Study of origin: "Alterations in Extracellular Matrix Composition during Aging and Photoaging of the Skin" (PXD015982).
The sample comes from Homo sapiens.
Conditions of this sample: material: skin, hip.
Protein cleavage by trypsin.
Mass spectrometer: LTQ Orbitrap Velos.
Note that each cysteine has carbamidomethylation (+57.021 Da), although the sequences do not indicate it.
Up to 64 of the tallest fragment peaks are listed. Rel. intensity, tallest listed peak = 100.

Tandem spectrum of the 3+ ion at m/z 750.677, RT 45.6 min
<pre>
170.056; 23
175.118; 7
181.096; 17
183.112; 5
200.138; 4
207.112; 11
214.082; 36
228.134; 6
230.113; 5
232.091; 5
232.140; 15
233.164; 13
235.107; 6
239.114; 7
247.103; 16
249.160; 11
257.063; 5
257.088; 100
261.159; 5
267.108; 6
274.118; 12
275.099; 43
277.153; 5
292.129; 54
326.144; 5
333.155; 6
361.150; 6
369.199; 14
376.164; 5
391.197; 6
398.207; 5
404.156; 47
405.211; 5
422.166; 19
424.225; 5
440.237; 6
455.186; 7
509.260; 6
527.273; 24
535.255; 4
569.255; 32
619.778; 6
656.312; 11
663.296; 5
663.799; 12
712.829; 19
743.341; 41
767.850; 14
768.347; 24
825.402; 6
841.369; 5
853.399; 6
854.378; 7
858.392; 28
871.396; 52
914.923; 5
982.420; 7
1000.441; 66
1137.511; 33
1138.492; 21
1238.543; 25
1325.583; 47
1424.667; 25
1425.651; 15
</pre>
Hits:
1. (carb)-SGSFIYQVSTHEQSESAHGR	weak
2. (carb)-SGSFLYQVSTHEQSESAHGR	weak
Labelled peaks (best match): 257.088 b3-H2O, 1000.441 y9, 292.129 YQ internal, 871.396 y8, 1325.583 y12, 404.156 b4-H2O, 275.099 b3, 743.341 y7, 1137.511 y10, 569.255 y10++, 858.392 y15++, 1424.667 y13, 1238.543 y11, 527.273 y5, 768.347 y14-NH3++, 170.056 b2-H2O, 712.829 y13++, 422.166 b4, 247.103 a3, 232.140 y2, 369.199 y3, 767.850 y14-H2O++, 233.164 FI-CO internal, 656.312 y6, 207.112 SF-CO internal, 249.160 IY-CO internal, 239.114 TH internal, 854.378 y8-NH3, 175.118 y1, 982.420 y9-H2O, 455.186 STHE internal, 440.237 y4, 853.399 y8-H2O, 509.260 y5-H2O, 619.778 y11++, 391.197 YQV internal, 228.134 QV internal, 235.107 SF internal, 267.108 HE internal, 261.159 FI internal, 405.211 IYQ internal, 326.144 STH internal, 663.296 y12++, 914.923 y16++, 277.153 IY internal, 424.225 FIY internal, 535.255 b5, 200.138 QV-CO internal